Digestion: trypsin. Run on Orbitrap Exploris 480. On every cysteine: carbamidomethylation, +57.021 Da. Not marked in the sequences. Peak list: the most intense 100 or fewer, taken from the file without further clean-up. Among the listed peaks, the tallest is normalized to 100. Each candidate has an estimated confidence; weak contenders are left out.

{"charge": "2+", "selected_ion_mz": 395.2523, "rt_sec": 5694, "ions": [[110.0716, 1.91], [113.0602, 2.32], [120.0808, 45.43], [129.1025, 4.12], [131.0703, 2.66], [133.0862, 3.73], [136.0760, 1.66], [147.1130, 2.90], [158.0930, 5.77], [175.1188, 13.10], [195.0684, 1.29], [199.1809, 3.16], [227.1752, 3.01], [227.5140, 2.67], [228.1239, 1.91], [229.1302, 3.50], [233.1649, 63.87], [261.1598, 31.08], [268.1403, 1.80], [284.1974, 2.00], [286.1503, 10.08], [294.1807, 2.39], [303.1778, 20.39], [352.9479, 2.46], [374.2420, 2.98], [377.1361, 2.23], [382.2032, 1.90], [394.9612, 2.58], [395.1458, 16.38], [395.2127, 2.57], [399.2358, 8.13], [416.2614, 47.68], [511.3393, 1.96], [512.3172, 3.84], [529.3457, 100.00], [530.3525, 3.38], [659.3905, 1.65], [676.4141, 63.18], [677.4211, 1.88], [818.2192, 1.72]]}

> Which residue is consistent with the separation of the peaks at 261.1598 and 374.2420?
Measured gap 113.0822 versus residue mass 113.0841: a match to leucine or isoleucine (L/I).

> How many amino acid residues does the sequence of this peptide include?
Number of residues: 7.

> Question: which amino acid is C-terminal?
Residue: arginine (R).

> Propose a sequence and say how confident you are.
IFILGAR
Assignment confidence: 99%
Close rivals: -

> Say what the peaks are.
120.0808  imm(F)
158.0930  y1-NH3
175.1188  y1
199.1809  int IL-CO
227.1752  int IL
229.1302  y2-NH3
233.1649  a2
261.1598  b2
284.1974  int ILG
286.1503  y3-NH3
303.1778  y3
374.2420  b3
399.2358  y4-NH3
416.2614  y4
512.3172  y5-NH3
529.3457  y5
530.3525  y5 isotope
659.3905  y6-NH3
676.4141  y6
677.4211  y6 isotope

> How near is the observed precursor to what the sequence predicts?
The theoretical value, m/z 395.2527, yields a relative error of -1.0 ppm.